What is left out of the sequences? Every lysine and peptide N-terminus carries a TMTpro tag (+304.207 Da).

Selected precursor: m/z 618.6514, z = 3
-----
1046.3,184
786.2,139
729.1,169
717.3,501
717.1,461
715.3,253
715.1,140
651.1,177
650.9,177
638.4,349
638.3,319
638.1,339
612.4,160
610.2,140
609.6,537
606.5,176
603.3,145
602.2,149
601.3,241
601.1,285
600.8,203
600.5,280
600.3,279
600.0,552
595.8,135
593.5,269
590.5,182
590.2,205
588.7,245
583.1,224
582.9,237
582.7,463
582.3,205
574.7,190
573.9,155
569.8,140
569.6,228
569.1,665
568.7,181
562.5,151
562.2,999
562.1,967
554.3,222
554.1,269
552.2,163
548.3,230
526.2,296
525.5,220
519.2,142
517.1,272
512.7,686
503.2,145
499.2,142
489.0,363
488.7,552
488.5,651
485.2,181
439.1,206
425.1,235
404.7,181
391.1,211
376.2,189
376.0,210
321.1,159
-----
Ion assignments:
- y3, 425.1
- y4, 554.1
- y5, 717.3
- y7++, 489.0
- y8, 1046.3
- y9++, 552.2
- b3, 638.4
- b6++, 439.1
- b7++, 512.7
- b8++, 569.1
- b9++, 650.9
- b10++, 715.3
- a3, 610.2
Plausible peptides:
1. DAFLGS[Dehydrated]FLYEYSR | about even
Precursor neutral mass: 1852.932 Da

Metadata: The sample analysed here came from Homo sapiens. The study identifies regulators of human primed-to-naïve pluripotent stem cell reprogramming using a genome-wide CRISPR screen. The mass spectrometry part uses qPLEX-RIME to compare chromatin-bound interactors of the PRC1.3 subunit PCGF3 in primed cells, primed cells after 48 hours in 5i/L/A reprogramming medium, naïve cells and primed cells lacking PCGF3/5, multiplexed with TMT 16-plex. The sample: material: pluripotent stem cell chromatin; extract: anti-PCGF3+5 chromatin immunoprecipitation (RIME). The protease used was trypsin. The measurements used Orbitrap Fusion Lumos as the mass spectrometer and CID for fragmentation. MS2 resolution: low (0.5 m/z tolerance).